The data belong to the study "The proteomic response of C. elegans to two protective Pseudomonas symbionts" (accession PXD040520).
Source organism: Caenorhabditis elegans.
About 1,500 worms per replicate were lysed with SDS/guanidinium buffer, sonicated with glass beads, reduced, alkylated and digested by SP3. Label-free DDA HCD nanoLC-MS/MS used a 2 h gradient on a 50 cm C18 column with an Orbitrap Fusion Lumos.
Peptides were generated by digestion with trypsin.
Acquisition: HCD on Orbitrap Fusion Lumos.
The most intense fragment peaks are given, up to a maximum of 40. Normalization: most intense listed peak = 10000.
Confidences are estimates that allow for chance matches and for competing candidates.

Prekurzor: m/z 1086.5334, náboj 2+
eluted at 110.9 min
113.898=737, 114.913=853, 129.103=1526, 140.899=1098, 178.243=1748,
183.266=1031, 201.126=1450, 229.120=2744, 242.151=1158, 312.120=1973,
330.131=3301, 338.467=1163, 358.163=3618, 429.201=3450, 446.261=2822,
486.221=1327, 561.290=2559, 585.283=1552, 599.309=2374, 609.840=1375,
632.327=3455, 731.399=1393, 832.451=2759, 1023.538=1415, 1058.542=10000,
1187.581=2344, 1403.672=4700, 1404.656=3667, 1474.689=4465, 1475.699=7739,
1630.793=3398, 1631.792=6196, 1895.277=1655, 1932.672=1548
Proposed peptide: VEEALGVASEEPETVADEAVK - 0.99
Formula: C92H150N22O38; Monoisotopic mass: 2171.0481 Da; Matched intensity: 81%; Cleavages seen: 14 of 20; From protein: Tetratricopeptide SHNi-TPR domain-containing protein (nasp-2, O17687); Residues: 240-260; Taxon: Caenorhabditis elegans; Precursor neutral mass: 2171.052 Da; Stretches of unproven order: V1-E2, S9-E10, P12-E13, E18-K21
Peak identities:
129.10: y1-H2O
201.13: a2
229.12: b2
242.15: int ALG
312.12: int EEA-H2O
330.13: int EEA
358.16: b3
429.20: b4
446.26: y4
561.29: y5
585.28: y11-H2O 2+
599.31: b6
632.33: y6
731.40: y7
832.45: y8
1058.54: y10
1187.58: y11
1403.67: y13
1474.69: y14
1475.70: y14 iso1
1630.79: y16
1631.79: y16 iso1